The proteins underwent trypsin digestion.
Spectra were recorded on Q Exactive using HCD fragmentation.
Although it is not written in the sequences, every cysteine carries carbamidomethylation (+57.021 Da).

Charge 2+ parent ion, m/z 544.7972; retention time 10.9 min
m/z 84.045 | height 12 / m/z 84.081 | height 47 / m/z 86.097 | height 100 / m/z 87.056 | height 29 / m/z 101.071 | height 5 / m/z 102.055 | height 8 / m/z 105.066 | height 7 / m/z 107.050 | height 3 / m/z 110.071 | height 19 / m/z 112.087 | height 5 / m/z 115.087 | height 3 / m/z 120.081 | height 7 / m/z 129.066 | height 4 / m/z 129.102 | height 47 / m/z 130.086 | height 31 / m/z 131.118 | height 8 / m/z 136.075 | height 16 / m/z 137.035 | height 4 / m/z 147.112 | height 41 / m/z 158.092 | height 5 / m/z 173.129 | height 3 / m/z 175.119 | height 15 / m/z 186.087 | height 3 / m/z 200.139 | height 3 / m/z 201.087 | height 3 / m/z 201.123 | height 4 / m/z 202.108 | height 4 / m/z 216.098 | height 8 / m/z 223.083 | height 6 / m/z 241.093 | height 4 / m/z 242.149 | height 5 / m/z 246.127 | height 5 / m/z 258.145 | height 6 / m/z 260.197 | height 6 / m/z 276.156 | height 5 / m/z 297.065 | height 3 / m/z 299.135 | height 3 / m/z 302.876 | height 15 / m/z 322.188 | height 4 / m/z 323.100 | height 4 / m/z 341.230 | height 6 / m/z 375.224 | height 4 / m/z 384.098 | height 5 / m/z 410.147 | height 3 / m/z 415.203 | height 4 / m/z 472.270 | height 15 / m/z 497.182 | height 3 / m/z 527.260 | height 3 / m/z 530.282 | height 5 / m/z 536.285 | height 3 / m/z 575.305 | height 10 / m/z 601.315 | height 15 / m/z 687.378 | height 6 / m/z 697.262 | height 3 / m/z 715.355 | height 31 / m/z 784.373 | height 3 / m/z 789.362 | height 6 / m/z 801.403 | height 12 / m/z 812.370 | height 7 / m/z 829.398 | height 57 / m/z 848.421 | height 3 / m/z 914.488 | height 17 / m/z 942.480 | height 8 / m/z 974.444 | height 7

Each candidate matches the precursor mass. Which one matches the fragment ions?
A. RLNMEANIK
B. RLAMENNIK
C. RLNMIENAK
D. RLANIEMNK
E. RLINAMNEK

Option B.

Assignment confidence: almost certain
Annotation:
immonium L/I 86.097
b7 829.398
y1-H2O 129.102
immonium K-NH3 84.081
y1 147.112
b6 715.355
y1-NH3 130.086
immonium N 87.056
a8 914.488
b5 601.315
b4 472.270
immonium E-H2O 84.045
a7 801.403
b8 942.480
immonium E 102.055
b7-NH3 812.370
b3 341.230
y2 260.197
immonium R-NH3 112.087
b7^2 415.203
precursor-NH3^2 536.285